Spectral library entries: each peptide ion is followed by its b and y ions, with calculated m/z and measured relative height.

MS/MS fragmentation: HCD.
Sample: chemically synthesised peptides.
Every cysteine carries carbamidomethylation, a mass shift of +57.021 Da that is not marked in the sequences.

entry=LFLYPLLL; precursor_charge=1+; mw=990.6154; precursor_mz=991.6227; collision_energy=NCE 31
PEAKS
245.1860 (23) <y2>
261.1598 (100) <b2>
358.2700 (7) <y3>
374.2438 (46) <b3>
455.3228 (68) <y4>
618.3861 (11) <y5>
634.3599 (7) <b5>
747.4440 (9) <b6>
//

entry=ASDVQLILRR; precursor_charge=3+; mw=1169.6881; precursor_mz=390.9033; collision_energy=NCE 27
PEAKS
159.0764 (11) <b2>
175.1190 (19) <y1>
274.1034 (1) <b3>
335.7398 (3) <y5++>
399.7690 (14) <y6++>
444.3041 (1) <y3>
449.3033 (45) <y7++>
506.8167 (79) <y8++>
550.3328 (100) <y9++>
670.4722 (1) <y5>
//

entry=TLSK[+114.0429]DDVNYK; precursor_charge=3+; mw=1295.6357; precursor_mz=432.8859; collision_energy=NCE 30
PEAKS
147.1128 (33) <y1>
215.1390 (37) <b2>
302.1711 (1) <b3>
310.1761 (34) <y2>
330.1716 (10) <b5++>
424.2191 (43) <y3>
498.2433 (15) <y7++>
523.2875 (28) <y4>
541.7593 (46) <y8++>
598.3013 (4) <y9++>
638.3144 (25) <y5>
753.3414 (100) <y6>
774.3628 (3) <b6>
873.4312 (1) <b7>
995.4792 (3) <y7>
1082.5112 (2) <y8>
//

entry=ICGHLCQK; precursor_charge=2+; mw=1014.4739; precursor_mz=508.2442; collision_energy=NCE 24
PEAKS
147.1128 (9) <y1>
274.1220 (28) <b2>
275.1714 (8) <y2>
371.6869 (11) <y6++>
435.2020 (9) <y3>
451.7022 (100) <y7++>
468.2024 (14) <b4>
548.2861 (16) <y4>
685.3450 (11) <y5>
742.3665 (84) <y6>
869.3757 (15) <b7>
902.3971 (28) <y7>
//

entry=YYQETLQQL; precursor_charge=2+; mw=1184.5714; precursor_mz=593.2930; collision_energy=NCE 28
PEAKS
132.1019 (72) <y1>
260.1605 (100) <y2>
327.1339 (33) <b2>
388.2191 (23) <y3>
455.1925 (69) <b3>
584.2351 (41) <b4>
685.2828 (80) <b5>
798.3668 (56) <b6>
859.4520 (14) <y7>
926.4254 (19) <b7>
1054.4840 (27) <b8>
//

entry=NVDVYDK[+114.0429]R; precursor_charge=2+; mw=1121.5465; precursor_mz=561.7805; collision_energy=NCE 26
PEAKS
175.1190 (3) <y1>
214.1186 (30) <b2>
329.1456 (20) <b3>
417.2568 (17) <y2>
428.2140 (7) <b4>
455.2249 (2) <y6++>
504.7591 (8) <y7++>
532.2838 (9) <y3>
591.2773 (1) <b5>
695.3471 (36) <y4>
794.4155 (18) <y5>
909.4424 (100) <y6>
1008.5109 (2) <y7>
//

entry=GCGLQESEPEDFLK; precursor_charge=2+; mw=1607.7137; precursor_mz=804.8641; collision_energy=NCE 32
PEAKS
147.1128 (13) <y1>
218.0594 (30) <b2>
260.1969 (11) <y2>
275.0808 (87) <b3>
388.1649 (16) <b4>
407.2653 (22) <y3>
516.2235 (5) <b5>
522.2922 (18) <y4>
611.2853 (1) <y10++>
645.2661 (4) <b6>
651.3348 (4) <y5>
732.2981 (2) <b7>
748.3876 (100) <y6>
861.3407 (2) <b8>
877.4302 (12) <y7>
964.4622 (46) <y8>
1093.5048 (39) <y9>
1221.5634 (20) <y10>
1334.6475 (3) <y11>
1391.6689 (10) <y12>
//

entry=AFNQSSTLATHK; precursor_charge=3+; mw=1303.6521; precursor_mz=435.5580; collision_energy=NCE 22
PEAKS
147.1128 (1) <y1>
219.1128 (17) <b2>
284.1717 (1) <y2>
285.1739 (2) <y5++>
333.1557 (1) <b3>
335.6978 (2) <y6++>
379.2138 (1) <y7++>
385.2194 (3) <y3>
422.7298 (6) <y8++>
456.2565 (10) <y4>
461.2143 (1) <b4>
486.7591 (8) <y9++>
543.7805 (100) <y10++>
569.3406 (6) <y5>
617.3148 (19) <y11++>
670.3882 (4) <y6>
757.4203 (4) <y7>
844.4523 (11) <y8>
//

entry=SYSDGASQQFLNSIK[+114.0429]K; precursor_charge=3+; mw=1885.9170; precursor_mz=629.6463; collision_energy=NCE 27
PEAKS
147.1128 (11) <y1>
251.1026 (40) <b2>
338.1347 (8) <b3>
352.2085 (2) <y5++>
389.2507 (25) <y2>
453.1616 (3) <b4>
482.2847 (3) <y7++>
502.3347 (9) <y3>
581.2202 (4) <b6>
589.3668 (23) <y4>
653.8593 (11) <y10++>
689.3779 (7) <y11++>
703.4097 (52) <y5>
717.8886 (16) <y12++>
775.4021 (15) <y13++>
796.3108 (2) <b8>
816.4938 (42) <y6>
818.9181 (100) <y14++>
900.4498 (12) <y15++>
924.3694 (8) <b9>
963.5622 (37) <y7>
1071.4377 (5) <b10>
1091.6207 (20) <y8>
1219.6793 (7) <y9>
1306.7114 (5) <y10>
//

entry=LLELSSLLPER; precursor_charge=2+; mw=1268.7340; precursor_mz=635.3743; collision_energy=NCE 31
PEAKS
175.1190 (9) <y1>
227.1754 (67) <b2>
356.2180 (48) <b3>
401.2143 (60) <y3>
469.3021 (7) <b4>
514.2984 (36) <y4>
556.3341 (2) <b5>
627.3824 (19) <y5>
643.3661 (4) <b6>
714.4145 (44) <y6>
756.4502 (3) <b7>
801.4465 (100) <y7>
914.5306 (53) <y8>
1043.5731 (76) <y9>
1156.6572 (7) <y10>
//

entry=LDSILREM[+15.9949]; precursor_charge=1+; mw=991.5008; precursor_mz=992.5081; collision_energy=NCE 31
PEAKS
166.0532 (11) <y1>
316.1503 (18) <b3>
429.2344 (12) <b4>
698.4196 (26) <b6>
764.3971 (100) <y6>
827.4622 (31) <b7>
//

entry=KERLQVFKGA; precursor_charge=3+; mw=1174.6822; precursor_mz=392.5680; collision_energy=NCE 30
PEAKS
147.0764 (55) <y2>
258.1448 (3) <b2>
264.1686 (5) <b4++>
275.1714 (32) <y3>
328.1979 (2) <b5++>
377.7321 (8) <b6++>
414.2459 (2) <b3>
422.2398 (22) <y4>
451.2664 (18) <b7++>
459.7796 (20) <y8++>
521.3082 (12) <y5>
524.3009 (100) <y9++>
543.8246 (7) <b9++>
655.3886 (7) <b5>
754.4570 (7) <b6>
901.5254 (15) <b7>
//